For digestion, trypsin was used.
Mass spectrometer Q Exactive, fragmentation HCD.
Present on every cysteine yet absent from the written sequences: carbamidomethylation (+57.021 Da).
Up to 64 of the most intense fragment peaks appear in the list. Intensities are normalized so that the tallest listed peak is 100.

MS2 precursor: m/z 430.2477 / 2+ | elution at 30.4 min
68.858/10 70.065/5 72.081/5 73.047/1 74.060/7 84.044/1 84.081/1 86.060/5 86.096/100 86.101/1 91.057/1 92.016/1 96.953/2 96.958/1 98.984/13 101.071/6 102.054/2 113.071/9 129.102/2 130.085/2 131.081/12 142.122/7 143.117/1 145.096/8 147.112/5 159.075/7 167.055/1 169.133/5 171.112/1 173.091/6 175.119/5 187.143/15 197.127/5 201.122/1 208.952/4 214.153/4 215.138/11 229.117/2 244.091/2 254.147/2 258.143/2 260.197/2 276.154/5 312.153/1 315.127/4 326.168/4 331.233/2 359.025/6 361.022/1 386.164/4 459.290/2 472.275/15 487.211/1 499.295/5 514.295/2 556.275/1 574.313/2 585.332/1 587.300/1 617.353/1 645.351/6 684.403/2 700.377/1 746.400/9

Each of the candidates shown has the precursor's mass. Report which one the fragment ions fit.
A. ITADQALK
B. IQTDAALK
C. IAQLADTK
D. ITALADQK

A.

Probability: 0.90
Peak identities:
- T immonium, 74.060
- Q-NH3 immonium, 84.044
- K-NH3 immonium, 84.081
- L/I immonium, 86.096
- Q immonium, 101.071
- y1-H2O, 129.102
- y1-NH3, 130.085
- TA-CO internal, 145.096
- y1, 147.112
- TA internal, 173.091
- a2, 187.143
- b2-H2O, 197.127
- b2, 215.138
- DQ internal, 244.091
- y2, 260.197
- ADQ internal, 315.127
- y3, 331.233
- ADQA internal, 386.164
- y4, 459.290
- y5, 574.313
- y6, 645.351
- y7, 746.400